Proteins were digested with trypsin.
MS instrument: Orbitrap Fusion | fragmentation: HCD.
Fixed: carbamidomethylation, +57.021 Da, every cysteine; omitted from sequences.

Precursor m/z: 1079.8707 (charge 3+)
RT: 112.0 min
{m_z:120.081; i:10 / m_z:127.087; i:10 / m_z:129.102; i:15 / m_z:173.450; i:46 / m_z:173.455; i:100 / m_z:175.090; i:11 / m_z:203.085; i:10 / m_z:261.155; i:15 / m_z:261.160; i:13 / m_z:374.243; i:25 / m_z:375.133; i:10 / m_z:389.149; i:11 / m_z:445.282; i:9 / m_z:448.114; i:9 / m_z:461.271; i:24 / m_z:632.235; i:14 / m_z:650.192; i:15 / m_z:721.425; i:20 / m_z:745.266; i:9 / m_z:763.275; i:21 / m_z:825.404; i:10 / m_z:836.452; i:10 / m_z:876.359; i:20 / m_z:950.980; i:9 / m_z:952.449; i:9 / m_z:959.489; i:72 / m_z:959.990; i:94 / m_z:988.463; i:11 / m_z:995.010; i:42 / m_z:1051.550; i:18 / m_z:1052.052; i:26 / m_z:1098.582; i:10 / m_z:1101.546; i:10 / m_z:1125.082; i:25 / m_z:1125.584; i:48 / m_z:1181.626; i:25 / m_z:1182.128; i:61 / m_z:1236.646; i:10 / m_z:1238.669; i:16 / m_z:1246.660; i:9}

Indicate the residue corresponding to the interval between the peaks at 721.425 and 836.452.
Measured gap 115.027 versus residue mass 115.027: a match to aspartate (D).

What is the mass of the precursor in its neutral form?
3236.590 Da, calculated as (m/z − 1.00728) × 3.

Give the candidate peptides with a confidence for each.
AMGDCDLILFLAPASDALQHYVDFLSLNK 99%

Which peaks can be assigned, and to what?
y2 261.155, y3 374.243, y4 461.271, y6 721.425, y7 836.452, y9 1098.582, y17(2+) 959.489, y18(2+) 995.010, y19(2+) 1051.550, y20(2+) 1125.082, y21(2+) 1181.626, b2 203.085, b4 375.133, b6 650.192, b7 763.275, b8 876.359, y1-H2O 129.102, y17-NH3(2+) 950.980, b7-H2O 745.266, a2 175.090, LF internal 261.160, CDL internal 389.149, LFLA internal 445.282, GDCD internal 448.114, imm(F) 120.081, y17(2+)+i 959.990, y19(2+)+i 1052.052, y20(2+)+i 1125.584, y21(2+)+i 1182.128

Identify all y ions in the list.
y2, y3, y4, y6, y7, y9, y17, y18, y19, y20 and y21.

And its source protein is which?
GTPase Era (era, A0AA86AL93, Sulfurospirillum multivorans), residues 83 to 111.

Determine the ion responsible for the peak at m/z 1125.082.
The ion observed at m/z 1125.082 is y20(2+). It represents the last 20 residues (FLAPASDALQHYVDFLSLNK), charge 2+.

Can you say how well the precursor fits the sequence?
The calculated m/z is 1079.8701, so the error is +0.5 ppm.